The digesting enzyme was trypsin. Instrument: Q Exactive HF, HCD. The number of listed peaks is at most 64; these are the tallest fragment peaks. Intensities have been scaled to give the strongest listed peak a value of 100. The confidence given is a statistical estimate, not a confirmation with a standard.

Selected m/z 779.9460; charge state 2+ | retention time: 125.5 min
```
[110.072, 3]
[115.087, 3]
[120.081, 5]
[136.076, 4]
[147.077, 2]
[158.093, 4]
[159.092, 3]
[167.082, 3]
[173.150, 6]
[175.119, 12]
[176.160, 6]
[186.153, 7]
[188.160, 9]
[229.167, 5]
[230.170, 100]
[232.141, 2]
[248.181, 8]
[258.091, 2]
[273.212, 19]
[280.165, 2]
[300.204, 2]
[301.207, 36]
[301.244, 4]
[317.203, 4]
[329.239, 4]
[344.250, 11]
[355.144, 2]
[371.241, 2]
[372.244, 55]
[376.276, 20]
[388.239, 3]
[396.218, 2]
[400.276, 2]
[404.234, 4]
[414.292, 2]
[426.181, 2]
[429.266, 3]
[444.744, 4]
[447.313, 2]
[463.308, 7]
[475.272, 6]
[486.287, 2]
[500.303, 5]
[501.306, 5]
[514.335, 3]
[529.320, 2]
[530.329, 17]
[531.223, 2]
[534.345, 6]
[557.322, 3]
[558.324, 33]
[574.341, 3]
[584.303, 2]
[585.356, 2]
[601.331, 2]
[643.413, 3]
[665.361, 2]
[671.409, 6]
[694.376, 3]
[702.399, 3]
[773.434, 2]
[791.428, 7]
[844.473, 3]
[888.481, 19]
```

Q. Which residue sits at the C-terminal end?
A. Residue: lysine (K).

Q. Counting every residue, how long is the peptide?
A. A total of 10 residues.

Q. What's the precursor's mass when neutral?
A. Applying (m/z − 1.00728) × 2 yields 1557.877 Da.

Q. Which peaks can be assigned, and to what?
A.
mz,ion
159.092,W immonium
230.170,whole tag
258.091,internal PC[Carbamidomethyl]
273.212,a1
301.207,b1
344.250,a2
355.144,internal PPC[Carbamidomethyl]
372.244,b2
376.276,y1
396.218,y5²⁺
426.181,internal PPC[Carbamidomethyl]A
444.744,y6²⁺
463.308,y2
530.329,a3
534.345,y3
558.324,b3
643.413,a4
671.409,b4
694.376,y4
791.428,y5
888.481,y6

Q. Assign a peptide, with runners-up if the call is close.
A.
  [TMT6plex]-AAWIPPC[Carbamidomethyl]ASK[TMT6plex] [almost certain]

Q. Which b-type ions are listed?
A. b1, b2, b3 and b4.